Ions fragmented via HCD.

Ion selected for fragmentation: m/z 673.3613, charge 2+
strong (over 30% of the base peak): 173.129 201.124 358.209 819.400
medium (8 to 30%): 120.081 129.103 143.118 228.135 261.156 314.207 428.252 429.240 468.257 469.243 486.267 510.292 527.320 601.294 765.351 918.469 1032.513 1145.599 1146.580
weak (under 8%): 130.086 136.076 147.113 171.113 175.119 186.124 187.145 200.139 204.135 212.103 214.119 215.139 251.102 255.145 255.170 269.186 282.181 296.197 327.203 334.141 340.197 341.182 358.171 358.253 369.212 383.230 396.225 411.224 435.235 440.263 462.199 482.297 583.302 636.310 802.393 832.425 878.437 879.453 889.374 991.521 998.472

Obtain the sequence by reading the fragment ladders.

For precursor m/z 673.3613 and charge 2+: neutral mass 1344.708 Da.

y ladder (C-terminus first), start = water + proton (19.018):
y1 147.113: +128.095 = K
y2 261.156: +114.043 = N
y3 358.209: +97.053 = P
y4 486.267: +128.058 = Q
y5 601.294: +115.027 = D
y7 819.400: +218.106 = a mass that would fit A + F
y8 918.469: +99.069 = V
y9 1032.513: +114.044 = N
y10 1145.599: +113.086 = L/I
From the last y ion up to MH+: 200.12 = a mass that would fit L/I + S, or T + V

b-ion ladder, read starting at the N-terminus, from a single proton (1.007):
b2 201.124: +200.117 = a mass that would fit L/I + S, or T + V
b3 314.207: +113.083 = L/I
b4 428.252: +114.045 = N
b5 527.320: +99.068 = V

From these steps alone: [200.117 Da]LNV[218.106 Da]DQPNK. L is written for L/I.

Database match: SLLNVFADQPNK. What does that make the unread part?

SL weighs 200.116, for the gap of 200.117.
FA weighs 218.106, for the gap of 218.106.
Total: 1344.704 Da calculated, 1344.708 Da from the precursor.

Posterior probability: 0.99
Fragment ions: 819.40 y7 | 173.13 a2 | 358.21 y3 | 201.12 b2 | 1032.51 y9 | 918.47 y8 | 469.24 y4-NH3 | 228.14 internal-LN | 601.29 y5 | 1145.60 y10 | 314.21 b3 | 120.08 imm. F | 486.27 y4 | 129.10 y1-H2O | 428.25 b4 | 468.26 y4-H2O | 261.16 y2 | 510.29 b5-NH3 | 527.32 b5 | 147.11 y1 | 212.10 internal-PN | 341.18 y3-NH3 | 327.20 internal-LNV | 340.20 y3-H2O | 296.20 b3-H2O | 186.12 internal-NV-CO | 411.22 b4-NH3 | 200.14 internal-LN-CO | 130.09 y1-NH3 | 462.20 internal-FADQ | 214.12 internal-NV | 334.14 internal-FAD